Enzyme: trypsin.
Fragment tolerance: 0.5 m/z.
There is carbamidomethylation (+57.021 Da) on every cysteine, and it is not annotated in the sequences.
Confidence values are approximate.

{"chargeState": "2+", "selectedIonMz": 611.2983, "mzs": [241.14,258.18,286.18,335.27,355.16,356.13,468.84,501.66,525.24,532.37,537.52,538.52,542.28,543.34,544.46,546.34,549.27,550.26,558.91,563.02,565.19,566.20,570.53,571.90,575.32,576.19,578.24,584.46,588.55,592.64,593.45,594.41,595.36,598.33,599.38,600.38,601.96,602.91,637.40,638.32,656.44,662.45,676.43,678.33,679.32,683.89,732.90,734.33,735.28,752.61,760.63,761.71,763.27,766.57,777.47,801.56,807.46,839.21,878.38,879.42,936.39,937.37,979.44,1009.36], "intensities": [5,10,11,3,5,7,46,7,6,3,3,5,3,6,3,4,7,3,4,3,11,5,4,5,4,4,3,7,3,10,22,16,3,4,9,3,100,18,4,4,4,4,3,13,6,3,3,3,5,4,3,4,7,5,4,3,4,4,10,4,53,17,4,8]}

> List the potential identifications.
WVPYGSAEANK
Conf.: probable

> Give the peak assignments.
258.18 a2; 286.18 b2; 355.16 a3; 468.84 y9++; 532.37 y5; 546.34 b4; 601.96 prec-H2O++; 676.43 y7; 936.39 y9; 937.37 y9 iso1

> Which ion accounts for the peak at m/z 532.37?
m/z 532.37: y5, the last 5 residues (AEANK), charge 1+.

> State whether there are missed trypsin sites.
No missed sites.